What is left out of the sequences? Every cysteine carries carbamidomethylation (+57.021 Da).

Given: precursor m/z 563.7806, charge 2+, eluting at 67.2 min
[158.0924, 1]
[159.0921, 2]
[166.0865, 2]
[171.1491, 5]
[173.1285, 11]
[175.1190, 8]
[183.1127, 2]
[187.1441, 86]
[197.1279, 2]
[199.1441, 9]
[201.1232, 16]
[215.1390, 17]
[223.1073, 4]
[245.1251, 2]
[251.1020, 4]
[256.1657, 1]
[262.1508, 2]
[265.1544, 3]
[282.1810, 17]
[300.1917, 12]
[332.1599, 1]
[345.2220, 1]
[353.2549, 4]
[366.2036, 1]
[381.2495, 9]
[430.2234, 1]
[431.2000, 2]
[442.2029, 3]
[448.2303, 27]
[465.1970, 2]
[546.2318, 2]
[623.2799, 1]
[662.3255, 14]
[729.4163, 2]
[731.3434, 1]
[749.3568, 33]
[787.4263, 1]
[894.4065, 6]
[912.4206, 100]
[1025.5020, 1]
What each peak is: 175.12 = y1 +R, 262.15 = y2 +S, 448.23 = y3 +W, 662.33 = y5 +VD, 749.36 = y6 +S, 912.42 = y7 +Y, 1025.50 = y8 +I, 215.14 = b2 +TI, 158.09 = y1-17, 245.13 = y2-17, 430.22 = y3-18, 431.20 = y3-17, 546.23 = y4-17, 731.34 = y6-18, 894.41 = y7-18, 197.13 = b2-18, 187.14 = a2, 223.11 = internal-YS-28, 251.10 = internal-YS, 465.20 = internal-YSVD, 159.09 = W immonium
Hits:
#1 TIYSVDWSR [0.99]
Calculated mass: 1125.5455 Da
Share of listed intensity explained: 76%
From protein: Coronin-1A (CORO1A, P31146)
Observed mass: 1125.547 Da
Order taken from the database: V5-D6

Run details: The sample comes from Homo sapiens. Fragmented using HCD.